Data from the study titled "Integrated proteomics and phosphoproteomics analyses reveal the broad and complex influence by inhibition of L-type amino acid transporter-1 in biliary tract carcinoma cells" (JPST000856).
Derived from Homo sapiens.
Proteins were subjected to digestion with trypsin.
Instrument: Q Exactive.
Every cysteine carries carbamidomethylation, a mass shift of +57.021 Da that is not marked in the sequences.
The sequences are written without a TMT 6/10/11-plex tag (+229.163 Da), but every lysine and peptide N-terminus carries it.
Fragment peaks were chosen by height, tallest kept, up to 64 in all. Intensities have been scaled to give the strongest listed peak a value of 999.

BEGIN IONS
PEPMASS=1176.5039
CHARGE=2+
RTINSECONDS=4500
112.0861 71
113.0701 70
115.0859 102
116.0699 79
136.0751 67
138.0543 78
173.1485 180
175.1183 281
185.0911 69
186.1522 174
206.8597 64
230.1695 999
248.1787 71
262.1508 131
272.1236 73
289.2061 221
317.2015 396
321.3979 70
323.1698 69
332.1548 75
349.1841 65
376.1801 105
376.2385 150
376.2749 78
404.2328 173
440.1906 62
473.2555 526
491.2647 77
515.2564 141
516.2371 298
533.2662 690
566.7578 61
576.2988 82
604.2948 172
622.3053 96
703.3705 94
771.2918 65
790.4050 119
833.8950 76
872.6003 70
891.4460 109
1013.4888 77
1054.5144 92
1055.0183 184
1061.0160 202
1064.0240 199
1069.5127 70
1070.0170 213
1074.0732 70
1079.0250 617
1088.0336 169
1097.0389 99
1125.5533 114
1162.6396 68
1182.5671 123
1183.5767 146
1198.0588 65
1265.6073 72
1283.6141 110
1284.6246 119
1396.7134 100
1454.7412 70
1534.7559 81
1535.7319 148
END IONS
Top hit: SSSMS[+79.9663]S[+79.9663]LTGAYTSGIPSSSR
Match confidence: 80%
Runners-up: SSS[+79.9663]MS[+79.9663]SLTGAYTSGIPSSSR (prob. 10%); SSSMS[+79.9663]SLT[+79.9663]GAYTSGIPSSSR (prob. 5%)
Localization is not certain.
Protein: Nuclear envelope pore membrane protein POM 121C (POM121C, A8CG34) | Neutral mass: 2350.993 Da
Peak annotations, assuming the first:
y1 +R	175.1183
y2 +S	262.1508
y3 +S	349.1841
y5 +PS	533.2662
y7 +GI	703.3705
y8 +S	790.4050
y9 +T	891.4460
y10 +Y	1054.5144
y11 +A	1125.5533
y12 +G	1182.5671
y13 +T	1283.6141
y14 +L	1396.7134
b1 +S	317.2015
b2 +S	404.2328
b3 +S	491.2647
b4 +M	622.3053
y3-NH3	332.1548
y5-H2O	515.2564
y5-NH3	516.2371
y13-H2O	1265.6073
b3-H2O	473.2555
b4-H2O	604.2948
b5-H2O	771.2918
a1	289.2061
a2	376.2385
int PS	185.0911
int PSS	272.1236
immonium R-NH3	112.0861
immonium Y	136.0751
tag ion	230.1695
y12 M+1	1183.5767
y13 M+1	1284.6246